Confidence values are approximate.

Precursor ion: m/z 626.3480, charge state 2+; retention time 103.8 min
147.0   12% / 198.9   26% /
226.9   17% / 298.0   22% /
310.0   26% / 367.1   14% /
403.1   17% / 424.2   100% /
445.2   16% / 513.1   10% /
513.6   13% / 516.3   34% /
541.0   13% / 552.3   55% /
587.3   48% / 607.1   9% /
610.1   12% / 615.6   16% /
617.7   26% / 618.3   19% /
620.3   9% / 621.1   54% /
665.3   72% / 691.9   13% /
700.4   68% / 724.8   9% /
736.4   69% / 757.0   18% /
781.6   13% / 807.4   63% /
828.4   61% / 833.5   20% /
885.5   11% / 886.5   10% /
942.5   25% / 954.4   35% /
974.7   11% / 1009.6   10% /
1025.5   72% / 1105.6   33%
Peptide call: LIAFAAIQGGYK
How sure: 0.99
Other possibilities: none
Calculated mass: 1250.7023 Da
Explained intensity: 70%
Cleavages seen: 10 of 11
Protein: CO-methylating acetyl-CoA synthase (cdhC, K0N5L0)
Neutral mass: 1250.681 Da
Order not shown by the fragments: none
Assigned peaks: y4 at 424.2 | y10 at 1025.5 | y6 at 665.3 | y7 at 736.4 | b7 at 700.4 | y8 at 807.4 | b8 at 828.4 | y5 at 552.3 | b6 at 587.3 | y9 at 954.4 | b5 at 516.3 | b11 at 1105.6 | y2 at 310.0 | b10 at 942.5 | precursor-NH3++ at 618.3 | b4 at 445.2 | y3 at 367.1 | y1 at 147.0 | b9 at 885.5

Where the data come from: Species sampled: Desulfobacula toluolica Tol2. Experimental condition: strain: Tol2; material: cells. Peptides were produced with trypsin as the protease. The instrument used was Bruker Daltonics amaZon series. Fragment masses are of low resolution, good to about 0.5 m/z.